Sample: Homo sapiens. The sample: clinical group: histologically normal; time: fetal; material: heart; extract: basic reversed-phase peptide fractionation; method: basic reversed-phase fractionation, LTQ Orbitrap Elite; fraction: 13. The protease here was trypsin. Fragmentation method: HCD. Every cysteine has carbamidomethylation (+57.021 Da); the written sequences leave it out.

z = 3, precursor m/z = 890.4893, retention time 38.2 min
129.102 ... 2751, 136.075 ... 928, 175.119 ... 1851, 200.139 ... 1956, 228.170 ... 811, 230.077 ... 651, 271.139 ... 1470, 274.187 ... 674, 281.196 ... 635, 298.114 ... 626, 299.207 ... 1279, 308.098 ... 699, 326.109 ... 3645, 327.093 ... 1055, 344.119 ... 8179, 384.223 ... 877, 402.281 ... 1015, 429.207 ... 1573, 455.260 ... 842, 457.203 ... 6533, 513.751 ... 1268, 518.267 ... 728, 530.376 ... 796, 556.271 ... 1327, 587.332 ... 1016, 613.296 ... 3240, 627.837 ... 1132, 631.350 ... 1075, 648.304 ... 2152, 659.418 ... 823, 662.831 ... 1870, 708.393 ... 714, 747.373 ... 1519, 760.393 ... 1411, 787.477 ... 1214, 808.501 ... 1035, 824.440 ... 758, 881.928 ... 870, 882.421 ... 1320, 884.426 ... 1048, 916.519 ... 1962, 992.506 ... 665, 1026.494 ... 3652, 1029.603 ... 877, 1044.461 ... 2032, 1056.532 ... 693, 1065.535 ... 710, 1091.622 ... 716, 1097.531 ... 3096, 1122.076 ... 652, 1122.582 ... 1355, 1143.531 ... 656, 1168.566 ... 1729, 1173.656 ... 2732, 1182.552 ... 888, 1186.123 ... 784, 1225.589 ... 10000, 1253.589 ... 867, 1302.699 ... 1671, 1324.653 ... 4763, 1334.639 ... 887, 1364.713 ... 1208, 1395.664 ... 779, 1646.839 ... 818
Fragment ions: 175.119 y1, 274.187 y2, 402.281 y3, 530.376 y4, 659.418 y5, 787.477 y6, 916.519 y7, 1029.603 y8, 1173.656 y10, 587.332 y10^2, 1302.699 y11, 708.393 y12^2, 1065.535 y18^2, 1122.076 y19^2, 1186.123 y20^2, 200.139 b2, 299.207 b3, 627.837 b11^2, 992.506 y17-NH3^2, 1056.532 y18-H2O^2, 281.196 b3-H2O, 1122.582 y19^2 13C
Putative peptide: AKVKLEQQVDDLEGSLEQEKKVR, 0.99
Mods: none
Molecular formula: C114H197N33O40
Precursor error: +2.4 ppm
Matched intensity: 23%
Cleavages seen: 15 of 22
Protein: Myosin-7 (MYH7, P12883)
Protein positions: 1023-1045
Protein's organism: Homo sapiens
Neutral mass: 2668.446 Da
Residues the ladder does not order: A1-K2, E6-D11, G14-S15